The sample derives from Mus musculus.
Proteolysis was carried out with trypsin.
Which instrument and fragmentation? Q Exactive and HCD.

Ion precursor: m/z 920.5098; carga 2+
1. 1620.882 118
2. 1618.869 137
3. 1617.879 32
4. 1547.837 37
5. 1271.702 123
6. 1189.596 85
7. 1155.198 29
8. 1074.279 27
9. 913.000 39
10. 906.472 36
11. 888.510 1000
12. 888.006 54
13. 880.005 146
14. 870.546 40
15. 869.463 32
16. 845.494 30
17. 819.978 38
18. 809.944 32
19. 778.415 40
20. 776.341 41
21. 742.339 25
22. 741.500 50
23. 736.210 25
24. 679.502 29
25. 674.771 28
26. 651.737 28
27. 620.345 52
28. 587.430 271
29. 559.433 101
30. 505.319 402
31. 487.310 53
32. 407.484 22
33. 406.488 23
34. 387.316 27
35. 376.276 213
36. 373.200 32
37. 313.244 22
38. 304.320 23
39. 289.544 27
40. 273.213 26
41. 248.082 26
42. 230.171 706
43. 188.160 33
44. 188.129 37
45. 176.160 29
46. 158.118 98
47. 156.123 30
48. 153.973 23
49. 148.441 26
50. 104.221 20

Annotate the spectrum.
376.28 = y1, 505.32 = y2, 620.35 = y3, 778.42 = y5, 906.47 = y7, 587.43 = b1, 487.31 = y2-H2O, 1189.60 = y10-CH4SO, 741.50 = b3-CH4SO, 870.55 = b4-CH4SO, 1271.70 = b9-CH4SO, 559.43 = a1, 888.51 = parent-CH4SO++, 230.17 = whole tag

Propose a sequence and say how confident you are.
[TMT6plex]-K[TMT6plex]AM[Oxidation]EGAGTDEK[TMT6plex]
Confidence: very strong, 99%

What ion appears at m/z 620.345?
For m/z 620.345, the assignment is y3: the last 3 residues (DEK), charge 1+.

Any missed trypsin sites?
Yes: after K1 (1 in all).

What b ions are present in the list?
b1.